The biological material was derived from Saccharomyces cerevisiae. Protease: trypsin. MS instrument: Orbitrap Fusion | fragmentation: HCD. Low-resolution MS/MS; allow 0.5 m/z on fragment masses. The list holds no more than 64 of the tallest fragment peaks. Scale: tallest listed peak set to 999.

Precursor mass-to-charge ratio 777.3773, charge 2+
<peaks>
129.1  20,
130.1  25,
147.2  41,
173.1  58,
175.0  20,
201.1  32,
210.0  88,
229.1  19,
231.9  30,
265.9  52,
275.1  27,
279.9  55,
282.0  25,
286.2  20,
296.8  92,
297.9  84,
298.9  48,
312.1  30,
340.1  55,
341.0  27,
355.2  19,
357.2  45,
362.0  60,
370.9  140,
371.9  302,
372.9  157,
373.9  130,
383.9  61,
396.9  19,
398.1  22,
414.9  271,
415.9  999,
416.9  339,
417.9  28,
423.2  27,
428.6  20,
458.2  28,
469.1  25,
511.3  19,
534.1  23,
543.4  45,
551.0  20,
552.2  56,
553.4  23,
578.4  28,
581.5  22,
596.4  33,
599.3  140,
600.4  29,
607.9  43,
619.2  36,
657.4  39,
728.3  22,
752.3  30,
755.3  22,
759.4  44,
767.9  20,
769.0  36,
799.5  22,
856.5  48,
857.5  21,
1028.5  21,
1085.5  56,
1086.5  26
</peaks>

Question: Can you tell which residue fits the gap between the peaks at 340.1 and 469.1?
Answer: The two peaks differ by 129.0; this matches glutamate (E), residue mass 129.0.

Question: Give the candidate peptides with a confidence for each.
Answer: [Gln->pyro-Glu]-QEVEGGDGAEPQVKK, 99%

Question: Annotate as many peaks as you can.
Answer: 147.2 is y1 | 275.1 is y2 | 599.3 is y5 | 728.3 is y6 | 799.5 is y7 | 856.5 is y8 | 1028.5 is y10 | 1085.5 is y11 | 543.4 is y11²⁺ | 657.4 is y13²⁺ | 340.1 is b3 | 469.1 is b4 | 755.3 is b8 | 129.1 is y1-H2O | 130.1 is y1-NH3 | 357.2 is y3-NH3 | 312.1 is a3 | 600.4 is y5 isotope | 857.5 is y8 isotope | 1086.5 is y11 isotope

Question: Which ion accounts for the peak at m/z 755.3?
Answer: Assignment for m/z 755.3: b8, i.e. the first 8 residues (QEVEGGDG), charge 1+.

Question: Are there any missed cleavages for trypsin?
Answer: Missed cleavages: 1; C-terminal to K14.

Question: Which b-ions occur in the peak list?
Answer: b3, b4 and b8.

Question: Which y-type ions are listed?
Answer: y1, y2, y5, y6, y7, y8, y10, y11 and y13.